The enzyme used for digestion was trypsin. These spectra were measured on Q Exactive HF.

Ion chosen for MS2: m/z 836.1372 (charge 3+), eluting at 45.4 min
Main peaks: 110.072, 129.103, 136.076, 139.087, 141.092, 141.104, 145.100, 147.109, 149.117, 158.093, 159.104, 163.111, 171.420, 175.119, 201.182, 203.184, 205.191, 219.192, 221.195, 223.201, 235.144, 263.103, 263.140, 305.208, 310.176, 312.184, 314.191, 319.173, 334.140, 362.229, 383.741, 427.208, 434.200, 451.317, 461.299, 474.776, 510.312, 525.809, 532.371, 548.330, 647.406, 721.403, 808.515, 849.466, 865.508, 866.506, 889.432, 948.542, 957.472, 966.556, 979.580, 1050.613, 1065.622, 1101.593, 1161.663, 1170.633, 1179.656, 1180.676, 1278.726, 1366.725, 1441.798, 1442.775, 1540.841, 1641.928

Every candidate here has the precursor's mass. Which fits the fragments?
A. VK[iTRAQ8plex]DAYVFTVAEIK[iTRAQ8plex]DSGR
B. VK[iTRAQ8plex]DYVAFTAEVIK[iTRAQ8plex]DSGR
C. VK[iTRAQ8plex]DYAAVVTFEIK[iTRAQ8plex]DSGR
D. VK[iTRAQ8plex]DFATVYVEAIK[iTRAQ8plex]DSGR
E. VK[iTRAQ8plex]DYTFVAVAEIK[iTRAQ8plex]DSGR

Candidate D, VK[iTRAQ8plex]DFATVYVEAIK[iTRAQ8plex]DSGR. Matched fragment ions of the b and y series: 9 for A, 8 for B, 7 for C, 18 for D and 9 for E.

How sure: 99%
Annotated peaks: 136.076 is imm. Y, 158.093 is y(1)-NH3, 175.119 is y(1), 235.144 is int VY-CO, 263.103 is int DF, 263.140 is int VY, 319.173 is y(3), 334.140 is int DFA, 434.200 is y(4), 474.776 is b(6)-H2O++, 525.809 is y(7)++, 532.371 is b(2), 647.406 is b(3), 721.403 is y(10)++, 849.466 is y(5)-NH3, 865.508 is b(5), 866.506 is y(5), 948.542 is b(6)-H2O, 966.556 is b(6), 979.580 is y(6), 1050.613 is y(7), 1065.622 is b(7), 1161.663 is y(8)-H2O, 1179.656 is y(8), 1278.726 is y(9), 1441.798 is y(10), 1540.841 is y(11), 1641.928 is y(12)